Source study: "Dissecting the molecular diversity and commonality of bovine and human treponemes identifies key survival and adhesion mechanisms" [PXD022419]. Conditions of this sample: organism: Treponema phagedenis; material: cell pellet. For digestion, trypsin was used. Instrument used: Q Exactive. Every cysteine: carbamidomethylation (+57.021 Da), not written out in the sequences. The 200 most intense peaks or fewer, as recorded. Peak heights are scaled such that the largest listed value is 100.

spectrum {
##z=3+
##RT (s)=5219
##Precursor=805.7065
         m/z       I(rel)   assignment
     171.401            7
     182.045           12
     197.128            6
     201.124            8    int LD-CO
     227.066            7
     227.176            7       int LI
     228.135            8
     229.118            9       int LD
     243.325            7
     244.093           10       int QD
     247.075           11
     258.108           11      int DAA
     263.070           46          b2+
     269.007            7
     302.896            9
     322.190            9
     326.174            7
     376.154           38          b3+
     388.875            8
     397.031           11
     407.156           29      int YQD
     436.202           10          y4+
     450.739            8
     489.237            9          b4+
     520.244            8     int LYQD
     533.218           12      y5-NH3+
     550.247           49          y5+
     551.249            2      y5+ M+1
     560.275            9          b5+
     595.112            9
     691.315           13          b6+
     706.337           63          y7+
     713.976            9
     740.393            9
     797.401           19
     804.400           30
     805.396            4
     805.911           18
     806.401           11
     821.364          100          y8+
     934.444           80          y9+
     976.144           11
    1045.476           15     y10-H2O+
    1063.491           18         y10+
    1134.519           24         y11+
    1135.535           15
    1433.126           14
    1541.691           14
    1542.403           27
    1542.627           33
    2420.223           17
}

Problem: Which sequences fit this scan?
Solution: DM(ox)LIAMLYQDAAELDGVNSSDK [0.99]

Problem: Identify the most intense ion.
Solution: m/z 821.364 represents y8+, namely the last 8 residues (DGVNSSDK), charge 1+.

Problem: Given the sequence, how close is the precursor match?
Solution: The theoretical m/z is 805.7067, which gives an error of -0.2 ppm.

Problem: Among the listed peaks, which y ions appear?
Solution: y4, y5, y7, y8, y9, y10 and y11.

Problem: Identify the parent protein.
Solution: FTR1 family iron permease (FUT82_07540, A0A0B7H0Z9, Treponema phagedenis), residues 125 to 146.